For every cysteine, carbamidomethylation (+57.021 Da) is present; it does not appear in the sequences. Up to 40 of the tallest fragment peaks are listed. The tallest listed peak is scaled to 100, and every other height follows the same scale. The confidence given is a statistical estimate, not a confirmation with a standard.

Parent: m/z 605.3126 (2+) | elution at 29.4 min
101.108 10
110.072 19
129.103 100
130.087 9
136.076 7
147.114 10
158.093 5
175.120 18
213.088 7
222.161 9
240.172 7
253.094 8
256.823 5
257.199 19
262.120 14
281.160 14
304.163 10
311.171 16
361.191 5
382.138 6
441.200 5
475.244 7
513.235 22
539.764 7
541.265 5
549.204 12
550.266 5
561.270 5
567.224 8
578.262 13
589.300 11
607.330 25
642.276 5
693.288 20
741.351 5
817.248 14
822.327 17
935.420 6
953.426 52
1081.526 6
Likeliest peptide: KKPDVEHDEL (99%)
Monoisotopic mass: 1208.6037 Da
Matched intensity: 39%
Bond coverage: 7 of 9
Organism: Candida albicans
Observed mass: 1208.611 Da
Stretches of unproven order: P3-D4, H7-D8
Fragment matches:
y8 953.426
y4 513.235
int PDVEHD 693.288
b2 257.199
imm(H) 110.072
int PDVEH 578.262
a1 101.108
b2-17 240.172
b8(2+) 475.244
b9(2+) 539.764
y9 1081.526
y8-18 935.420
int EHD 382.138
y9(2+) 541.265
int PDVE 441.200
y5 642.276
y6 741.351

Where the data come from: The sample originates from Candida albicans. Experimental condition: material: isolated mitochondria; extract: FASP trypsin digest. Digestion: trypsin. MS instrument: LTQ Orbitrap Elite | fragmentation: HCD.